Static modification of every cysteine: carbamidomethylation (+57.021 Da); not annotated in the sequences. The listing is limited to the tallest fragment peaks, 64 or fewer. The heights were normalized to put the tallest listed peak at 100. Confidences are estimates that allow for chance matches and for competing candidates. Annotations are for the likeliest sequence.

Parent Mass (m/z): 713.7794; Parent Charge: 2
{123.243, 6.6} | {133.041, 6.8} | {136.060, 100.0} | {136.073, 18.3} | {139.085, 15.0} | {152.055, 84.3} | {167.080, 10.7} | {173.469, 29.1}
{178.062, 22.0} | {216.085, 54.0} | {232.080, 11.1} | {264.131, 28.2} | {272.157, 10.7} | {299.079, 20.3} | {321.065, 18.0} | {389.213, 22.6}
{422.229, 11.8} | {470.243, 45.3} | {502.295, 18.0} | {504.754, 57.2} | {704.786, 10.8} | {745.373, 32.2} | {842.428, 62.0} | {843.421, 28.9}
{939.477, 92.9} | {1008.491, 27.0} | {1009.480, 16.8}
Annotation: {"389.213": "y(3) +GFR[Label:13C(6)15N(4)]", "502.295": "y(4) +L", "745.373": "y(6) +NE", "842.428": "y(7) +P", "939.477": "y(8) +P", "470.243": "y(8)²⁺", "321.065": "b(2) +CC", "504.754": "y(9)-H3PO4²⁺", "133.041": "a(1)", "843.421": "y(7) 13C"}
Rank 1: CCS[Phospho]PPNELGFR[Label:13C(6)15N(4)] - 0.99
Modified residues: phosphorylation on S3 and a heavy SILAC label on R11; Theoretical neutral mass: 1425.5446 Da; Intensity explained: 45%; Bond coverage: 6 of 10; Measured neutral mass: 1425.544 Da; Order taken from the database: N6-E7, G9-R11

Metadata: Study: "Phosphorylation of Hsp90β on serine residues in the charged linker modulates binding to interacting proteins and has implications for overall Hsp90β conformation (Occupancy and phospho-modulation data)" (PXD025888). The sample analysed here came from Homo sapiens. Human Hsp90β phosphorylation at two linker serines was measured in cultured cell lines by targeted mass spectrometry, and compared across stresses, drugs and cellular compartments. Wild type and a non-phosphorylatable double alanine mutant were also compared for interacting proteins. The mass spectrometer was Orbitrap Fusion.